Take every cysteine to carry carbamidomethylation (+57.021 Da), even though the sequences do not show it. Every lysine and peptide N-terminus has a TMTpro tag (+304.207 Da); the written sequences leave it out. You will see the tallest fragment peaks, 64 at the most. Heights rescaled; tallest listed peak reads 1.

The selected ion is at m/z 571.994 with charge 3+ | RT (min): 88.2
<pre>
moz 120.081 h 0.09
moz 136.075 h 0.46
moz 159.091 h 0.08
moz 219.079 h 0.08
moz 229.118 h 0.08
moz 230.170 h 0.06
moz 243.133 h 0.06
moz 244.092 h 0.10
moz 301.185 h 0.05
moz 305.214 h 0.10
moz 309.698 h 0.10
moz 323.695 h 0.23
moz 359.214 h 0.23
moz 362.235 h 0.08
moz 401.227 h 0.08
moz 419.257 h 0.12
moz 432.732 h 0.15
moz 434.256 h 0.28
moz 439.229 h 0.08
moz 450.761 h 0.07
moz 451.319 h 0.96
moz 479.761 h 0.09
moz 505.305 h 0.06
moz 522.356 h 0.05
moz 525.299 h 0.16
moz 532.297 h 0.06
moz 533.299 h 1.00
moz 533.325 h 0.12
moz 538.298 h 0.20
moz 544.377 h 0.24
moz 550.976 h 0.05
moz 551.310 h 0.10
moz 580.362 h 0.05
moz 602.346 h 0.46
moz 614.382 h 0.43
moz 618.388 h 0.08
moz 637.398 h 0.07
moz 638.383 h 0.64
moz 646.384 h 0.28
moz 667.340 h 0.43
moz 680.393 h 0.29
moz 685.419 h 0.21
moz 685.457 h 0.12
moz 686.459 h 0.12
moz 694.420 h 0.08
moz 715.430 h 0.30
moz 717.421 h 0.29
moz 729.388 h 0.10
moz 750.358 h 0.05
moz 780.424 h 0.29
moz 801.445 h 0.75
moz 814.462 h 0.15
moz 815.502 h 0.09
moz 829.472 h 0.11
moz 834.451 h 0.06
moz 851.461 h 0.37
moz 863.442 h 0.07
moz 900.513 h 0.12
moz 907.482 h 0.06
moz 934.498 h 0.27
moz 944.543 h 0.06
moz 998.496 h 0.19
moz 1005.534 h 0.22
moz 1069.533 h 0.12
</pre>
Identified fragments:
* 136.075 = imm Y
* 305.214 = intact tag
* 362.235 = b1
* 451.319 = y1
* 525.299 = b2
* 614.382 = y2
* 638.383 = b3
* 685.419 = y3
* 801.445 = b4
* 814.462 = y4
* 900.513 = b5
Top hit: GYIYVEAYK (0.99)
Mods: only the fixed ones
Elemental formula: C70[13C]14H126N12[15N]4O21
Calculated mass: 1712.9635 Da
Explained intensity: 32%
Bonds covered: 8 of 8
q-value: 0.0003
Protein: Transcription elongation factor SPT5 (SUPT5H, O00267)
Residues: 223-231
Protein's organism: Homo sapiens
Residues the ladder does not order: none

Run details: Material from Homo sapiens was analysed. Conditions of this sample: strain: GSC456; material: glioblastoma stem cells; health: glioblastoma; fraction: 04. The digestion used trypsin. Spectra from Orbitrap Fusion Lumos, fragmentation method HCD.